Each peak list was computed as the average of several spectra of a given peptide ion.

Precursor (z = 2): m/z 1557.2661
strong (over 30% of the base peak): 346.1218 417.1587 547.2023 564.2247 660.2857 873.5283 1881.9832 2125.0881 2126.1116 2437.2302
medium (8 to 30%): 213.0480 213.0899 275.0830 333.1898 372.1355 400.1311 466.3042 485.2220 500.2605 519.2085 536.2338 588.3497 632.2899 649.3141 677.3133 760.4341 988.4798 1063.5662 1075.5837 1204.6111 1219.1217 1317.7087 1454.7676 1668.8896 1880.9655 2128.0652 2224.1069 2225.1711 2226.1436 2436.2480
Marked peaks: 333.1898 is y3; 400.1311 is b4-H2O; 547.2023 is b5-H2O; 588.3497 is y6; 660.2857 is b6-H2O; 760.4341 is y8; 873.5283 is y9; 1075.5837 is y11; 1204.6111 is y12; 1317.7087 is y13; 1454.7676 is y14; 1668.8896 is y16; 1880.9655 is y18; 1881.9832 is y18 M+1; 2125.0881 is y20; 2126.1116 is y20 M+1; 2224.1069 is y21; 2436.2480 is y23
Top hit: C(+57.02)N(+0.98)AAFLPDVPFPDTLHLESDLATALAASR, probability 0.90
Elemental formula: C138H213N35O45S; Backbone bonds with an ion: 13 of 28; Order taken from the database: C1-L6, P7-D8, P10-F11, P12-D13, T14-L15, S19-D20, A22-T23, A24-A26, A27-R29

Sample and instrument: The biological source of the sample is Escherichia coli. How were the ions fragmented? By HCD.